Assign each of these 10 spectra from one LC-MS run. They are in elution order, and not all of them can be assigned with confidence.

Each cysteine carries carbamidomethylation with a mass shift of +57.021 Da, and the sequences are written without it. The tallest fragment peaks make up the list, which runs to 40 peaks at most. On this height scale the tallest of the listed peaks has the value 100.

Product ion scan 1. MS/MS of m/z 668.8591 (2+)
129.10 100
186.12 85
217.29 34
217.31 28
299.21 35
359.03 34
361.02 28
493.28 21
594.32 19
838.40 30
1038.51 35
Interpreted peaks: 129.10: y1-H2O+, 186.12: b2+, 299.21: b3+, 1038.51: y9+, 838.40: y7+, 493.28: y4+, 594.32: y5+
Sequence: GKITVEDTFQAK
ID confidence: 90%
Elemental formula: C59H97N15O20 | Protein's organism: Streptococcus mutans

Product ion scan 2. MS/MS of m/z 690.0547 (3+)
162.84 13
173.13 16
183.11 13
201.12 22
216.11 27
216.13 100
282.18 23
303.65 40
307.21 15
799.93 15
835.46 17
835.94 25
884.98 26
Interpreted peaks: 884.98: y17++, 282.18: b3-H2O+, 201.12: b2+, 835.46: y16++, 173.13: a2+, 799.93: y15++, 183.11: b2-H2O+
Sequence: VTVVATGVRPDKADQVSGIR
ID confidence: 60%

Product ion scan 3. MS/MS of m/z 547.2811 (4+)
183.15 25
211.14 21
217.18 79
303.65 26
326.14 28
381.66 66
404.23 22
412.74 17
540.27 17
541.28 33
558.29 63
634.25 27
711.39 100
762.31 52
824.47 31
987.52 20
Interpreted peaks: 711.39: y7+, 381.66: b7++, 762.31: b7+, 541.28: y5+, 824.47: y8+, 634.25: b6+, 183.15: internal PL-CO, 404.23: y4+, 211.14: internal PL, 987.52: y9+, 412.74: y8++
Sequence: AGHHCAQPLINYLGLHSAAR
ID confidence: 90%
Elemental formula: C95H148N32O26S | Protein's organism: Streptococcus mutans

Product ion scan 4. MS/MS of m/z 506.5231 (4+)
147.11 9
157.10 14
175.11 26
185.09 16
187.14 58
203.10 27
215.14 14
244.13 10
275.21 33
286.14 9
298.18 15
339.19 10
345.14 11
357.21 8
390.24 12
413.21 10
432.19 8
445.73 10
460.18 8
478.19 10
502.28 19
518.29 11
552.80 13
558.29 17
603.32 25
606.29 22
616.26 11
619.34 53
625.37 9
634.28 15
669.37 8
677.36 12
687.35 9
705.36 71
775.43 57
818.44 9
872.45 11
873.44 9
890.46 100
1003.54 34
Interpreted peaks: 890.46: y8+, 705.36: b7+, 187.14: internal IT-CO, 775.43: y7+, 619.34: y5+, 1003.54: y9+, 275.21: y2+, 203.10: internal TT, 175.11: internal TT-CO, 603.32: y11++, 502.28: y9++, 558.29: b6+, 185.09: internal TT-H2O, 215.14: internal IT, 157.10: internal GV, 552.80: y10++, 677.36: a7+, 390.24: y3+, 872.45: y8-H2O+, 518.29: y4+, 345.14: internal TQD, 445.73: y8++, 244.13: internal DK, 147.11: y1+, 818.44: b8+, 687.35: b7-H2O+, 286.14: internal IDG, 357.21: b3+
Sequence: VKESGGFITTIDGVTQDKK
ID confidence: 99%
Elemental formula: C88H147N23O31 | Protein's organism: Streptococcus mutans

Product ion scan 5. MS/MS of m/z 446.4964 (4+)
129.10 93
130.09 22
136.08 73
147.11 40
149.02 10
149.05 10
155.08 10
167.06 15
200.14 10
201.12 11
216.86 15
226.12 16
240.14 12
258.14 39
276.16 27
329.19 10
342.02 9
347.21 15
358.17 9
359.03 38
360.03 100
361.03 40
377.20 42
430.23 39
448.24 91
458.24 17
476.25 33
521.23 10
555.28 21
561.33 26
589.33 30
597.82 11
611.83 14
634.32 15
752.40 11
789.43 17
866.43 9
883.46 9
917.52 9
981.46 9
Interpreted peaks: 129.10: y1-H2O+, 448.24: y4+, 136.08: immonium Y, 377.20: y3+, 147.11: y1+, 430.23: y4-H2O+, 258.14: y2-H2O+, 476.25: b4+, 589.33: b5+, 276.16: y2+, 561.33: y5+, 130.09: y1-NH3+, 555.28: b9++, 789.43: y7+, 458.24: b4-H2O+, 347.21: b3+, 611.83: b10++, 597.82: y10++, 752.40: b6+, 521.23: internal YNKD, 200.14: b2+, 329.19: b3-H2O+, 866.43: b7+, 358.17: internal NKD, 917.52: y8+
Sequence: KAFEIYNKDLLATEK
ID confidence: 99%
Elemental formula: C82H131N19O25

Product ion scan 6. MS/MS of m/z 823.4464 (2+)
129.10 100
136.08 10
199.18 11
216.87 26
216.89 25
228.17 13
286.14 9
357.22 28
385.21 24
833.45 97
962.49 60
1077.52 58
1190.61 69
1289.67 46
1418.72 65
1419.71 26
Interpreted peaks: 833.45: y7+, 1190.61: y10+, 1418.72: y12+, 962.49: y8+, 1077.52: y9+, 1289.67: y11+, 357.22: b3+, 228.17: b2+, 136.08: immonium Y
Sequence: VKEVLDEPVYELGR
ID confidence: 90%
Elemental formula: C74H120N18O24 | Protein's organism: Streptococcus mutans

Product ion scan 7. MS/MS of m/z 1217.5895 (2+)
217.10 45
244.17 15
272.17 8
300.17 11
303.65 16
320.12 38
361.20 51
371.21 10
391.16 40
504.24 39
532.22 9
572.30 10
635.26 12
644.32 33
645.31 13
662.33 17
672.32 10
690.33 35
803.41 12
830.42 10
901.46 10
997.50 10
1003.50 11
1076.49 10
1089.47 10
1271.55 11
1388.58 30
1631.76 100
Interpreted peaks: 1631.76: y15+, 391.16: b4+, 504.24: b5+, 320.12: b3+, 690.33: b6+, 662.33: a6+, 244.17: y2+, 635.26: internal PTYGTD, 803.41: b7+, 371.21: internal AIW, 672.32: b6-H2O+, 997.50: y9+
Sequence: GFDAIWIPTYGTDSGYFEAVPK
ID confidence: 90%
Elemental formula: C116H160N24O34 | Protein's organism: Streptococcus mutans

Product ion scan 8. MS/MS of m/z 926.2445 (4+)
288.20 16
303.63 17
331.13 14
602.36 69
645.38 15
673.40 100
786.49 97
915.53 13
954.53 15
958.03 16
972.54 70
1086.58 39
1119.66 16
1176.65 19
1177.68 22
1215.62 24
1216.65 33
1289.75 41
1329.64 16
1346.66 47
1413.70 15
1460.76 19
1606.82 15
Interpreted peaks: 673.40: y6+, 786.49: y7+, 972.54: y9+, 602.36: y5+, 1346.66: y12+, 1289.75: b13+, 1086.58: y10+, 1215.62: y11+, 1119.66: b11+, 1329.64: y12-NH3+, 958.03: b19-H2O++, 288.20: y2+, 645.38: b13++, 954.53: y9-H2O+, 1606.82: y14+, 331.13: internal SDQ, 915.53: y8+
Sequence: LGSPLARPIVDGLVSDQLTYFLMENGELASNLIR
ID confidence: 90%
Elemental formula: C165H269N43O51S | Protein's organism: Streptococcus mutans

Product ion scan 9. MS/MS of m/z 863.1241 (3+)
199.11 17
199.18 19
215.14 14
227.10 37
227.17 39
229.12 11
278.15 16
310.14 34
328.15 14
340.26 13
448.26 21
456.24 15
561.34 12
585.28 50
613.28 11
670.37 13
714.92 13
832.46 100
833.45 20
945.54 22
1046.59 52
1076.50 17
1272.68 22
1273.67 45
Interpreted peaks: 832.46: y8+, 1046.59: y10+, 585.28: internal PTSALD, 227.17: b2+, 227.10: internal EP, 310.14: internal EPT-H2O, 945.54: y9+, 1272.68: y12+, 448.26: y4+, 199.18: a2+, 199.11: internal PT, 278.15: y2+, 328.15: internal EPT, 215.14: internal TI, 340.26: b3+, 561.34: y5+, 613.28: internal PETIGD
Sequence: LLLFDEPTSALDPETIGDVLAVMK
ID confidence: 90%
Elemental formula: C117H191N25O38S | Protein's organism: Streptococcus mutans

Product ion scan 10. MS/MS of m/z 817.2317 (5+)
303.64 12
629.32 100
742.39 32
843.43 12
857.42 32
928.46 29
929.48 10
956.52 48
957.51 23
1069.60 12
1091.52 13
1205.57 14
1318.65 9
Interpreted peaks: 629.32: y5+, 956.52: b9+, 857.42: y7+, 742.39: y6+, 928.46: y8+, 1205.57: y10+, 1091.52: y9+, 843.43: b8+, 1069.60: b10+, 1318.65: y11+
Sequence: GVQKPEFGLILGSGLGELAEEIENALVLNYADIPNWGR
ID confidence: 90%
Elemental formula: C185H289N47O57 | Protein's organism: Streptococcus mutans

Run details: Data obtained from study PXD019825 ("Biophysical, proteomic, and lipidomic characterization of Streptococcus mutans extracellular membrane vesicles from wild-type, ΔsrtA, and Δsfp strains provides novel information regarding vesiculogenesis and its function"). Taxonomy: Streptococcus mutans serotype C. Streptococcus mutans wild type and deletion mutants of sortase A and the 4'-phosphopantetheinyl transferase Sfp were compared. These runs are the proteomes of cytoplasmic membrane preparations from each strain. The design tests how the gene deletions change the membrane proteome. Sample conditions: material: cytoplasmic membrane; medium: Terleckyj defined medium; genotype: srtA deletion. The digest was prepared with trypsin. Instrument = Q Exactive HF.